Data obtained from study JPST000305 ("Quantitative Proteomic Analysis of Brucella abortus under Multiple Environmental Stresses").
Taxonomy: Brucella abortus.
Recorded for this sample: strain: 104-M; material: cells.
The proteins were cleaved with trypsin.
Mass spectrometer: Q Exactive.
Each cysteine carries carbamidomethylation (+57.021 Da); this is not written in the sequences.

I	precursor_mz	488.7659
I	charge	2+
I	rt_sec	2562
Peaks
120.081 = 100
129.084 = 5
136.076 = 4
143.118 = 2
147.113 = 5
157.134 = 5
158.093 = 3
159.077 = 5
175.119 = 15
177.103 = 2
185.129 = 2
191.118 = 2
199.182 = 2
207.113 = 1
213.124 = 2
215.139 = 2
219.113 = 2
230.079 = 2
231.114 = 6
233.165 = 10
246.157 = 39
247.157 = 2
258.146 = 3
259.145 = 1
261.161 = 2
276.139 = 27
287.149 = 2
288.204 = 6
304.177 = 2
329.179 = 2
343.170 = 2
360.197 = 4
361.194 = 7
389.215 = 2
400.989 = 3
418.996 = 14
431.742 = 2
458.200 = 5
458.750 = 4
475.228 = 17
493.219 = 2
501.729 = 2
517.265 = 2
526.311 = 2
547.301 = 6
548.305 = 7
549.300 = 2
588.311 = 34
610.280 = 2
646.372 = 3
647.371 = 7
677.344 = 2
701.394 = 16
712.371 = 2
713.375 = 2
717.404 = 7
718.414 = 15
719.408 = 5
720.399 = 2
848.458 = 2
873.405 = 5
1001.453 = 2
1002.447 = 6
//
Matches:
* GAFLIN[Deamidated]NAR 75%
* GAFLINN[Deamidated]AR 25%
Species: Brucella abortus
Fragment annotation, taking the likeliest candidate: y1 (175.119) | y2 (246.157) | y3 (360.197) | y4 (475.228) | y5 (588.311) | y6 (701.394) | y7 (848.458) | b3 (276.139) | b4 (389.215) | y1-NH3 (158.093) | y3-NH3 (343.170) | y4-NH3 (458.200) | int(AF-CO) (191.118) | int(AF) (219.113) | int(N[Deamidated]N) (230.079) | int(FL-CO) (233.165) | int(FL) (261.161) | imm. F (120.081)